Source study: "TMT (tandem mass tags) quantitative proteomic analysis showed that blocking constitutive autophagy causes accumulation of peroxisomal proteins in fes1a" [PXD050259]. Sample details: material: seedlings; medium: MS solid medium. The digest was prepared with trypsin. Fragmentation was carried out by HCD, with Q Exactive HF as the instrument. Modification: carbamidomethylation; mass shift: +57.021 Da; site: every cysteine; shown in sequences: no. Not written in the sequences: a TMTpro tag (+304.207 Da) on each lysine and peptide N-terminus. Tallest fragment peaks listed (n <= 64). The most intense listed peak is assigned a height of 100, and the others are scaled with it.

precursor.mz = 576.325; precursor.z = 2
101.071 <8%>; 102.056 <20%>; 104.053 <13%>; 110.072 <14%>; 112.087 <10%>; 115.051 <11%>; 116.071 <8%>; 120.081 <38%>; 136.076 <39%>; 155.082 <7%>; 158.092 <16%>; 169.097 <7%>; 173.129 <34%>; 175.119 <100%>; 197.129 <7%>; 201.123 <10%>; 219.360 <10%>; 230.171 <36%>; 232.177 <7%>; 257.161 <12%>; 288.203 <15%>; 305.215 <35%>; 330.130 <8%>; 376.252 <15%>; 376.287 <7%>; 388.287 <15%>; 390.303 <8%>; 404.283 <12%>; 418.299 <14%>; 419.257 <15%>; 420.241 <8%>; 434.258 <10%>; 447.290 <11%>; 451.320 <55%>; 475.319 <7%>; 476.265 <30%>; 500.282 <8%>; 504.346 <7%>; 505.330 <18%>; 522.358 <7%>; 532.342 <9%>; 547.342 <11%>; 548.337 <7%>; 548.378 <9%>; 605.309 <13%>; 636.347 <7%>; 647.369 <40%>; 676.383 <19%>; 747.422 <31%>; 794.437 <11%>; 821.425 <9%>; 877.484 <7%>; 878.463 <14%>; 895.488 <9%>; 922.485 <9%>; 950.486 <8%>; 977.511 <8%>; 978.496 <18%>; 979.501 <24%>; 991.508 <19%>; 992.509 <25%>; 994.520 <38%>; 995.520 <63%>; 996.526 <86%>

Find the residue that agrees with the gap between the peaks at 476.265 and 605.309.
Measured gap 129.044 versus residue mass 129.043: a match to glutamate (E).

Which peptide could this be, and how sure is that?
IEEAMVR
Assignment confidence: near certain

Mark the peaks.
imm. E	102.06
imm. M	104.05
imm. R-NH3	112.09
y1-NH3	158.09
y1	175.12
y2-NH3	257.16
tag ion	305.22
internal EEA	330.13
a1	390.30
b1	418.30
y4	476.27
b2	547.34
y5	605.31
b3	676.38
b4	747.42
b5	878.46

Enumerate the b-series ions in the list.
b1, b2, b3, b4 and b5.

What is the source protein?
Uncharacterized protein (At2g37400, A0A5S9X4W7), residues 222 to 228 (not unique: other genes encoding it, 3).